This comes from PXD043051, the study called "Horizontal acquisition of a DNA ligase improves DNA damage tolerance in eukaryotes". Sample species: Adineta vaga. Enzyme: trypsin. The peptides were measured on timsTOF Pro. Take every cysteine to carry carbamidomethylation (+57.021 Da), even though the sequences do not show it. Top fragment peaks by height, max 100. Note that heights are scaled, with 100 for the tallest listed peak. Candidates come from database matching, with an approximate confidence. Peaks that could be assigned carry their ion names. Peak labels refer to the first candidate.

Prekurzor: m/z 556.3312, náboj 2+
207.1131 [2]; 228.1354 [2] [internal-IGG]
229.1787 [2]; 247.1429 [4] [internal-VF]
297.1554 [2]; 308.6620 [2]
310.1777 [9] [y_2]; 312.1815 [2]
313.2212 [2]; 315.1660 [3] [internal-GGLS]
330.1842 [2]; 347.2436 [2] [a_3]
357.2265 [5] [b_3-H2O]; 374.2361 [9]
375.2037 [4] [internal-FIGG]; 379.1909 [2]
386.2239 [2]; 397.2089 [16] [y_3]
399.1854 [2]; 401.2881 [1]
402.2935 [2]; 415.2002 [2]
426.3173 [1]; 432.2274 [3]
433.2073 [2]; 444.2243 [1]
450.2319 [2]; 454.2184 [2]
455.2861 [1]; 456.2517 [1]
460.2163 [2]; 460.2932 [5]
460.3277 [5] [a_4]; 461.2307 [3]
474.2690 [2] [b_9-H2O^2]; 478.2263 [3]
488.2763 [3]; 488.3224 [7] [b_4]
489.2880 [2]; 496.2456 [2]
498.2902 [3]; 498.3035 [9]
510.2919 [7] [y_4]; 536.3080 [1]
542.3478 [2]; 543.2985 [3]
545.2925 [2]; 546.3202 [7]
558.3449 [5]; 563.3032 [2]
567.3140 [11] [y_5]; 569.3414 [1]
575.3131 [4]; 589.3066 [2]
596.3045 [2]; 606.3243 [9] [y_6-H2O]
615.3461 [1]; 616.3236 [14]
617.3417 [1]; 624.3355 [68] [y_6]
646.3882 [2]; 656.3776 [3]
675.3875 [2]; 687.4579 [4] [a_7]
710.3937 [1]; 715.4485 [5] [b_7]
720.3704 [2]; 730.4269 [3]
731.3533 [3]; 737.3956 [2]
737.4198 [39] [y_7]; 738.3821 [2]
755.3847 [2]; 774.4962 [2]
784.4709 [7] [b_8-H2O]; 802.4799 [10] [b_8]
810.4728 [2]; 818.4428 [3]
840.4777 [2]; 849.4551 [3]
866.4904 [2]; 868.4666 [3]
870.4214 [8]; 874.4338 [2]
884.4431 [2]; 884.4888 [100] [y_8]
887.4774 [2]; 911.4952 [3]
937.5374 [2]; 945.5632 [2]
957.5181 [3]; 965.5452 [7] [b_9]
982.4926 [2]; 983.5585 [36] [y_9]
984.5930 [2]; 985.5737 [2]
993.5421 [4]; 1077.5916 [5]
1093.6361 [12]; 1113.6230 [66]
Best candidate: KVFIGGLSYK, 99%
PTMs: none; Formula: C54H86N12O13; Theoretical neutral mass: 1110.6437 Da; Precursor mass error: +3.7 ppm; Explained intensity: 56%; Bond coverage: 9 of 9; Order taken from the database: none